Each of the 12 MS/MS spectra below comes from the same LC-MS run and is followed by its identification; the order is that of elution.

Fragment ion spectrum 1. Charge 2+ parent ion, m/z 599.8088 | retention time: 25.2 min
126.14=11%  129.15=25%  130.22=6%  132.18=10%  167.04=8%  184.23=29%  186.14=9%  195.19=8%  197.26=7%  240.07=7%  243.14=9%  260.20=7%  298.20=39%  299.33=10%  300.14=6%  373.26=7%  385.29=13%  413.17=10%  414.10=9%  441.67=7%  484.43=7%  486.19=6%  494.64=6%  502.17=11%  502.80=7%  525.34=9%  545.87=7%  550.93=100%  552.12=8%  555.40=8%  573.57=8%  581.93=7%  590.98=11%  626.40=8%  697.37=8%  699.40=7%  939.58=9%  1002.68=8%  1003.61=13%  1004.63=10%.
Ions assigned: y6 at 502.17; precursor-H2O(2+) at 590.98; y1 at 132.18; y5-H2O or b9(2+) at 413.17; b11 at 939.58; y2-NH3 at 243.14; b6 at 626.40; y7 at 573.57; b5 at 555.40; b7 at 697.37; y2 at 260.20; b4 at 484.43; b2-H2O at 240.07
Best match: KEPEAAAAGGGQI, 99%
Explained intensity: 23%

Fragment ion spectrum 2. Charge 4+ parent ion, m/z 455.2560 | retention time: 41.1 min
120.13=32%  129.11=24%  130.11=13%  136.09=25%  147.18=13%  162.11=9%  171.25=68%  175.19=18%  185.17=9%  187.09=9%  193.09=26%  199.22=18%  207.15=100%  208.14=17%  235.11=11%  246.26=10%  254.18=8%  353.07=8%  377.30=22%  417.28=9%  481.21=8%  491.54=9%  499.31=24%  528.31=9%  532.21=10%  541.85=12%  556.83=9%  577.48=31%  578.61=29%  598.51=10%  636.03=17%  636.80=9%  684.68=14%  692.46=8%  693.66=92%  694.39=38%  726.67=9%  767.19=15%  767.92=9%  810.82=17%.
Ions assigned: y13(2+) at 693.66; a2 at 171.25; Imm-F at 120.13; y1-H2O at 129.11; y5 at 499.31; b2 at 199.22; y12(2+) at 636.03; y15(2+) at 810.82; y14(2+) at 767.19; y1 at 147.18; y2 at 246.26; y6 at 598.51; y7 at 726.67; y10(2+) at 528.31; y5-H2O at 481.21
Best match: VVSFDDTEAKKVPGVVK, 99%
Explained intensity: 44%

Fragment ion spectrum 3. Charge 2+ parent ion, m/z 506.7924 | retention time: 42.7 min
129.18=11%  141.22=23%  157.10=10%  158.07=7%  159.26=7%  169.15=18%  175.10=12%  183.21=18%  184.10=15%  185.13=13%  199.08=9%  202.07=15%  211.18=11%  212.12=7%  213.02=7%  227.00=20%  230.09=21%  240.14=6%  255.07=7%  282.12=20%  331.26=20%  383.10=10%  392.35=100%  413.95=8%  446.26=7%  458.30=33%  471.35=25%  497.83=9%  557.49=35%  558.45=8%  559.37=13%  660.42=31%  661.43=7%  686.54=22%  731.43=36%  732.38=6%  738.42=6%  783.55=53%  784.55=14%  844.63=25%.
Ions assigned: y7 at 731.43; y6 at 660.42; y9(2+) at 471.35; y8 at 844.63; a2 at 141.22; b3 at 282.12; y3 at 331.26; b2 at 169.15; y5 at 559.37; y1 at 175.10; precursor-H2O(2+) at 497.83; y8-H2O(2+) at 413.95; y4 at 446.26; y6 M+1 at 661.43; y7 M+1 at 732.38
Best match: APLATIDGVR, 99%
Explained intensity: 36%

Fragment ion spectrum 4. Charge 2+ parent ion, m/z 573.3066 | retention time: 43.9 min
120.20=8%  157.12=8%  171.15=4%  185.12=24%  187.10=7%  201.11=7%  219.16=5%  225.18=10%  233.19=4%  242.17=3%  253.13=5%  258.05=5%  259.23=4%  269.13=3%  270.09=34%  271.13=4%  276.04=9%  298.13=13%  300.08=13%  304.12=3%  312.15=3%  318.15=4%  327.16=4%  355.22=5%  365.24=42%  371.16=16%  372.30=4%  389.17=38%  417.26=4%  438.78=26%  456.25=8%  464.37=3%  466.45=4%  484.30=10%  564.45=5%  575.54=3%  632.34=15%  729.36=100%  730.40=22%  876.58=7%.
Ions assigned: y8 at 729.36; y8(2+) at 365.24; b3 at 270.09; y9(2+) at 438.78; y8 M+1 at 730.40; y7 at 632.34; b2 at 157.12; Imm-F at 120.20; y9 at 876.58; b3-NH3 at 253.13; precursor-H2O(2+) at 564.45; b4 at 417.26; a3 at 242.17
Best match: VGLFPGGGGTQR, 90%
Explained intensity: 56%

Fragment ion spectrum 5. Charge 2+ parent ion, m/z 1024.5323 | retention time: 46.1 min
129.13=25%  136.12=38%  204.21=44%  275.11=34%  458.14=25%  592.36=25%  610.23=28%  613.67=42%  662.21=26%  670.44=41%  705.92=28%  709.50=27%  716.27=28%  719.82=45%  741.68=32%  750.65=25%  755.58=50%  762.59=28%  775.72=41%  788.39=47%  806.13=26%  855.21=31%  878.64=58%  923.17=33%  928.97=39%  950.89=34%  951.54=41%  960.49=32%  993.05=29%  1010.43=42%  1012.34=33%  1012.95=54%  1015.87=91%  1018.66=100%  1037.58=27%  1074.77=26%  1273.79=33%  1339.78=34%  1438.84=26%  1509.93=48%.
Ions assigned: precursor-H2O(2+) at 1015.87; b13(2+) at 755.58; b13 at 1509.93; y2 at 204.21; b6 at 775.72; b11(2+) at 670.44; y9 at 951.54; y3 at 275.11; b11 at 1339.78; b16(2+) at 923.17; y12 at 1273.79; b8 at 960.49; y6 at 610.23; y7 at 709.50; b12 at 1438.84; y1-H2O at 129.13; y6-H2O at 592.36
Best match: YRVQLDQGHEIVAYTAGK, 99%
Explained intensity: 43%
Species: Methylorubrum extorquens

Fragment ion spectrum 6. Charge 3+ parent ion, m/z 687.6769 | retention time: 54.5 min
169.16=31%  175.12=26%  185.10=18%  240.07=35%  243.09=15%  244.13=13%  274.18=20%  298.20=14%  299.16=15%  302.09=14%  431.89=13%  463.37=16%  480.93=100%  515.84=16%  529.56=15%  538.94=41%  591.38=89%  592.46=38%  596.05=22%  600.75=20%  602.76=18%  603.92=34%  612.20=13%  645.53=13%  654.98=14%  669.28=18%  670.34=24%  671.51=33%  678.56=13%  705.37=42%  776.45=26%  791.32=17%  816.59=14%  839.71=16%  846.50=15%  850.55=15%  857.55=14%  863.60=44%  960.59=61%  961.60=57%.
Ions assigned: y10(2+) at 480.93; y10 at 960.59; y9 at 863.60; y7 at 705.37; y8 at 776.45; y13(2+) at 600.75; y5(2+) at 274.18; b7 at 791.32; b10(2+) at 515.84; y9-NH3 at 846.50; b2 at 243.09
Best match: IEGESFQAPAAPSAGTSIAEK, 99%
Explained intensity: 35%

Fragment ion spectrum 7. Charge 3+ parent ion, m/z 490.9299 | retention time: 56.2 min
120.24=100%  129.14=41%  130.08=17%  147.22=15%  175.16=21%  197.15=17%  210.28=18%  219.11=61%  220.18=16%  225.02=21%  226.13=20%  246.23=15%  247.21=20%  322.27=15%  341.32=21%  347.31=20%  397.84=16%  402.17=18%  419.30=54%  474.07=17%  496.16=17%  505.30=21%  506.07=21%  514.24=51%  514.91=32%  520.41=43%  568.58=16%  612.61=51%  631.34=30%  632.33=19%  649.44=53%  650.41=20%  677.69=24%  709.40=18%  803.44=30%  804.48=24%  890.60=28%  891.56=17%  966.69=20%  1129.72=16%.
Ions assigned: Imm-F at 120.24; y3 at 419.30; y5 at 649.44; y4 at 520.41; y5-H2O at 631.34; b4 at 505.30; y1 at 175.16; y8 at 966.69; y5 M+1 at 650.41; y3(2+) at 210.28; b6 at 709.40; b2-NH3 at 197.15; y9 at 1129.72; y2 at 322.27
Best match: VNKYGFIETPFR, 99%
Explained intensity: 41%
Species: Methylorubrum extorquens

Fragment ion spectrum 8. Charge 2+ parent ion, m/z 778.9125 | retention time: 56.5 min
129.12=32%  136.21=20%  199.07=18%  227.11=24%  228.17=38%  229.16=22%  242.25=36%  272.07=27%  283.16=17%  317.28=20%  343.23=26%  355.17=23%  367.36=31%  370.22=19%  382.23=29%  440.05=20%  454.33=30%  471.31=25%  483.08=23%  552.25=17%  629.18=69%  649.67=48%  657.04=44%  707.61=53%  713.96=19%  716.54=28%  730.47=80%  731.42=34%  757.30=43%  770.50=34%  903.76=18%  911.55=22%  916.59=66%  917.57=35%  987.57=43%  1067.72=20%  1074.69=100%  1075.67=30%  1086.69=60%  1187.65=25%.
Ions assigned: y10 at 1074.69; y7 at 730.47; y8 at 916.59; b11 at 1086.69; y9 at 987.57; b3 at 242.25; y8 M+1 at 917.57; y7 M+1 at 731.42; y10 M+1 at 1075.67; y4-NH3 at 454.33; y2 at 272.07; y3 at 343.23; y4 at 471.31; y11 at 1187.65; b9-NH3 at 911.55; b4 at 370.22; b6-H2O at 552.25
Best match: AAVQLSAWTTGQAPR, 99%
Explained intensity: 49%
Species: Methylorubrum extorquens

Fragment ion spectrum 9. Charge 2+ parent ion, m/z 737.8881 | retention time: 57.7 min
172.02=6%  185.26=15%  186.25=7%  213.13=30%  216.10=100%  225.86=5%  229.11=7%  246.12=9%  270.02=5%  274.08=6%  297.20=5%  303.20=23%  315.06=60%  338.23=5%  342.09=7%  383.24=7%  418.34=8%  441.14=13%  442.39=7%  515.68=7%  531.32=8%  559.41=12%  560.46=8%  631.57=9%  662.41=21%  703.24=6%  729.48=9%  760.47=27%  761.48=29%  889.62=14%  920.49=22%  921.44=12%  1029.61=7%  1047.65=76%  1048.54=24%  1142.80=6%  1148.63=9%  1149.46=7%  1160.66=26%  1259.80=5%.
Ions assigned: b2 at 216.10; y10 at 1047.65; b3 at 315.06; y7 at 761.48; y11 at 1160.66; y10 M+1 at 1048.54; y3 at 303.20; y6 at 662.41; y8 at 889.62; y2 at 246.12; y4 at 418.34; y5 at 531.32; y2-NH3 at 229.11; y12 at 1259.80; b3-H2O at 297.20
Best match: TNVIGTQVMLDGAR, 99%
Explained intensity: 62%

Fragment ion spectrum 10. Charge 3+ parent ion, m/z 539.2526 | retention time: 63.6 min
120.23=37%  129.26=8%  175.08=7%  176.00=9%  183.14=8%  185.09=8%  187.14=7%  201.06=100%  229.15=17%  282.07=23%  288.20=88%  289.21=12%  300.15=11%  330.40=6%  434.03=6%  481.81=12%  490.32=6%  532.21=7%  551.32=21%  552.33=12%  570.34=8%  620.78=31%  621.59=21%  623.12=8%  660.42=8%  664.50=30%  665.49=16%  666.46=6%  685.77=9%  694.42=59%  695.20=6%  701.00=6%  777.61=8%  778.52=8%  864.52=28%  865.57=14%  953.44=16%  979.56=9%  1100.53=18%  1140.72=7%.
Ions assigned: a2 at 201.06; y2 at 288.20; y11(2+) at 694.42; Imm-F at 120.23; y10(2+) at 620.78; b11(2+) at 664.50; y7 at 864.52; b2 at 229.15; y7 M+1 at 865.57; y8 at 979.56; y5 at 660.42; y9(2+) at 570.34; y4 at 532.21; y1 at 175.08; y8(2+) at 490.32
Best match: DLFTC(cam)DGFKEDIR, 99%
Explained intensity: 63%

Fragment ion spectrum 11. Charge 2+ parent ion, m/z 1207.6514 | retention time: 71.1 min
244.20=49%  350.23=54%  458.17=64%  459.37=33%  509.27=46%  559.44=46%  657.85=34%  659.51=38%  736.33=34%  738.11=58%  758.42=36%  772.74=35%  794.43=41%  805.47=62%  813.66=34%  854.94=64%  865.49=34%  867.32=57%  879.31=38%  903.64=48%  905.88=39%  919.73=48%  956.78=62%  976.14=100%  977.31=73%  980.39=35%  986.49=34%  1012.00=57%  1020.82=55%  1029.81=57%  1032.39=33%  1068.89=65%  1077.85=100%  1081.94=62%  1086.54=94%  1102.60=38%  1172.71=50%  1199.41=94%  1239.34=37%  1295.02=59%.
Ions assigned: y4 at 458.17; b3 at 350.23; y2 at 244.20; y5 at 559.44; b7-NH3 at 736.33
Best match: AMFANMSAALIKHEQIVTTLPK, 90%
Explained intensity: 12%
Species: Methylorubrum extorquens

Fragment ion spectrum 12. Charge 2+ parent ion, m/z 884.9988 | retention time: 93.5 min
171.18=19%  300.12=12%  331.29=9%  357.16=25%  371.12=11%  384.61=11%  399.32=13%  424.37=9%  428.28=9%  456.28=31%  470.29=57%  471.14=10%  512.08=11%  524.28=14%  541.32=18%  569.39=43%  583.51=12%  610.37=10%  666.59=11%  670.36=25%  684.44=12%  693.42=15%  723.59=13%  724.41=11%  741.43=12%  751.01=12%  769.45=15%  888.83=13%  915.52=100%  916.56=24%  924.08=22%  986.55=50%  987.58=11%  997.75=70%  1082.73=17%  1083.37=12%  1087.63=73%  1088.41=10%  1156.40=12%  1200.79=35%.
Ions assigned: y9 at 915.52; y11 at 1087.63; y10 at 986.55; b6 at 569.39; y12 at 1200.79; b5 at 456.28; y9 M+1 at 916.56; b2 at 171.18; a6 at 541.32; y15-H2O(2+) at 741.43; y10 M+1 at 987.58; a5 or y4-H2O at 428.28
Best match: AVVDALITAPGLMAEAVK, 90%
Explained intensity: 47%
Species: Methylorubrum extorquens

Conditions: The specimen is from Methylorubrum extorquens PA1. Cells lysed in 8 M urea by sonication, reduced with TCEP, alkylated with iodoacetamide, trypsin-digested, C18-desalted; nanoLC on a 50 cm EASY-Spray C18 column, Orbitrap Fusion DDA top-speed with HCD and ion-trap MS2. Enzyme: trypsin. Note that the data were acquired on Orbitrap Fusion with HCD fragmentation. Low-resolution MS/MS; allow 0.5 m/z on fragment masses.